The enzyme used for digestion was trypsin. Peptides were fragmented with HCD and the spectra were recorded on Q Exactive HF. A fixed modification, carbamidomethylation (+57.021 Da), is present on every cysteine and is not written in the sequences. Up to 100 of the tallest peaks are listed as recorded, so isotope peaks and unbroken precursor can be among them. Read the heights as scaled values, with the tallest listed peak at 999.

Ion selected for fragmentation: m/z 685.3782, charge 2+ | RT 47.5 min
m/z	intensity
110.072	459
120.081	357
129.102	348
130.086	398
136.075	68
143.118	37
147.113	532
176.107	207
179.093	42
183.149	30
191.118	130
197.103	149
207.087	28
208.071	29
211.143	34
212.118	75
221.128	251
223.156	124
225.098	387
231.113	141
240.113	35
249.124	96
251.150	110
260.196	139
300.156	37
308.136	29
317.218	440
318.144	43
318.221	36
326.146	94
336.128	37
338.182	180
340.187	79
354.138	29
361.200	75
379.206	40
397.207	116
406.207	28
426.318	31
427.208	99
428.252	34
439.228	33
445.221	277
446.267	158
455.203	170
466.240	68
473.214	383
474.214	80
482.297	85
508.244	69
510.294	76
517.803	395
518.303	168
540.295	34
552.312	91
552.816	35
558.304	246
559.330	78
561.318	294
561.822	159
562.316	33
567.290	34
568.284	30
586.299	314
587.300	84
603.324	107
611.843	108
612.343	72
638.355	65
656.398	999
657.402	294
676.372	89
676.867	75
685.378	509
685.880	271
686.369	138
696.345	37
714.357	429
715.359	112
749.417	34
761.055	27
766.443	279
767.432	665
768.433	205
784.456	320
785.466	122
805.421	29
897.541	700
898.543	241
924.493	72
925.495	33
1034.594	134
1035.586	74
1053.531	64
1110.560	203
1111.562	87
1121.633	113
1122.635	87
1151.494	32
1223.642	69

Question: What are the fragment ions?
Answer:
ion	m/z
y1	147.11
y2	260.20
y3	317.22
y6	656.40
y7	784.46
y8	897.54
y9	1034.59
y9++	517.80
y10	1121.63
y10++	561.32
y11++	611.84
b2	249.12
b4	473.21
b5	586.30
b6	714.36
b7++	406.21
b8	924.49
b9	1053.53
b10	1110.56
b11	1223.64
y1-H2O	129.10
y1-NH3	130.09
y4-H2O	428.25
y7-H2O	766.44
y7-NH3	767.43
y10-H2O++	552.31
b2-H2O	231.11
b3-H2O	318.14
b4-H2O	455.20
b5-H2O	568.28
b6-H2O	696.35
b7-H2O++	397.21
b11-H2O++	603.32
a2	221.13
a4	445.22
a5	558.30
prec-H2O++	676.37
prec++	685.38
internal PL-CO	183.15
internal SH-CO	197.10
internal SH-H2O	207.09
internal PL	211.14
internal HI-CO	223.16
internal SH	225.10
internal HI	251.15
internal LEG	300.16
internal TSH-H2O	308.14
internal TSH	326.15
internal SHI	338.18
internal PLE	340.19
internal HIQ	379.21
internal TSHI	439.23
internal SHIQ	466.24
internal PLEGL	510.29
H immonium	110.07
F immonium	120.08
y3 13C	318.22
b4 13C	474.21
y9++ 13C	518.30
y10-H2O++ 13C	552.82
y10++ 13C	561.82
b5 13C	587.30
y11++ 13C	612.34
y6 13C	657.40
prec-H2O++ 13C	676.87
prec++ 13C	685.88
b6 13C	715.36
y7-NH3 13C	768.43
y7 13C	785.47
y8 13C	898.54
b8 13C	925.50
b10 13C	1111.56
y10 13C	1122.64

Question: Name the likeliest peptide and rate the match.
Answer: FTSHIQPLEGLK [very strong]